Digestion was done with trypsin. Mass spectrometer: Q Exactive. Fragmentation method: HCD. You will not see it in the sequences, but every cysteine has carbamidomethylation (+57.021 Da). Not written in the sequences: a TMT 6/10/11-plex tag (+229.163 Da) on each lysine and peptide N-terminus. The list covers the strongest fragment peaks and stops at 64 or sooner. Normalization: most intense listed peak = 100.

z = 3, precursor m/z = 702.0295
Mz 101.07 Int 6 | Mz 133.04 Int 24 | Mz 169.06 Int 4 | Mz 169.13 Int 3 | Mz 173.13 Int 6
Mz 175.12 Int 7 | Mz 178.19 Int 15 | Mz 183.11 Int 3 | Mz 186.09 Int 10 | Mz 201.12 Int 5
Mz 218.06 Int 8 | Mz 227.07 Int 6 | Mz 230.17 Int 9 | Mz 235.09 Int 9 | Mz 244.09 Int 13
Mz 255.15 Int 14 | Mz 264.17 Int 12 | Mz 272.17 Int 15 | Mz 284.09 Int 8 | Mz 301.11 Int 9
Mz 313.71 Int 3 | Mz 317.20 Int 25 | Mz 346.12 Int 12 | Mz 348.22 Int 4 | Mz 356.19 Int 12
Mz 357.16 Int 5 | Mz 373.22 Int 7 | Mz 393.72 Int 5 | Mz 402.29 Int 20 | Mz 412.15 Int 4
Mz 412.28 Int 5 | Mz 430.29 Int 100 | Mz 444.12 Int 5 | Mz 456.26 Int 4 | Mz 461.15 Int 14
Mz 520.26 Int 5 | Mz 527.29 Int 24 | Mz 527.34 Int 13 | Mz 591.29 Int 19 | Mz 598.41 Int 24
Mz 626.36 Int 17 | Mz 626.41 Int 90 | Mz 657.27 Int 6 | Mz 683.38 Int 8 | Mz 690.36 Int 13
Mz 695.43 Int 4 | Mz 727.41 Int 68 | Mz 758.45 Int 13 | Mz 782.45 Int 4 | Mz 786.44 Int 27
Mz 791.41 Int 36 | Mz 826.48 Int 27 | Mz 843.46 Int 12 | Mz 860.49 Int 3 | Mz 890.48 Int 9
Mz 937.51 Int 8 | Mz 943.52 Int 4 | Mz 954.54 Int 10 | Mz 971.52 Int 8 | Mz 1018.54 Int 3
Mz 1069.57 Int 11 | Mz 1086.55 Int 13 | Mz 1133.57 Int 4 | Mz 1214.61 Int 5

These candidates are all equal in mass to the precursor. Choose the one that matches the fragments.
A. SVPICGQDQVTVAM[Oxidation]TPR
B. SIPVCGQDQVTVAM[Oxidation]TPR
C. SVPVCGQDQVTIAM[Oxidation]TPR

B
Totals of matched b and y ions: 17 for A, 19 for B and 6 for C.

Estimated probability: 99%
Peak annotations: 101.07 Q immonium | 133.04 C(cam) immonium | 173.13 VT-CO internal | 175.12 y1 | 183.11 VT-H2O internal | 186.09 GQ internal | 201.12 VT internal | 218.06 CG internal | 230.17 intact tag | 244.09 QD internal | 255.15 y2-NH3 | 272.17 y2 | 301.11 GQD internal | 317.20 b1 | 346.12 CGQ internal | 356.19 y3-NH3 | 357.16 PVC internal | 373.22 y3 | 402.29 a2 | 412.28 b2-H2O | 430.29 b2 | 456.26 y4-CH4SO | 461.15 CGQD internal | 520.26 y4 | 527.29 y5-CH4SO | 527.34 b3 | 591.29 y5 | 598.41 a4 | 626.36 y6-CH4SO | 626.41 b4 | 657.27 PVCGQD internal | 690.36 y6 | 727.41 y7-CH4SO | 758.45 a5 | 786.44 b5 | 791.41 y7 | 826.48 y8-CH4SO | 843.46 b6 | 890.48 y8 | 943.52 a7 | 954.54 y9-CH4SO | 971.52 b7 | 1018.54 y9 | 1069.57 y10-CH4SO | 1086.55 b8 | 1133.57 y10 | 1214.61 b9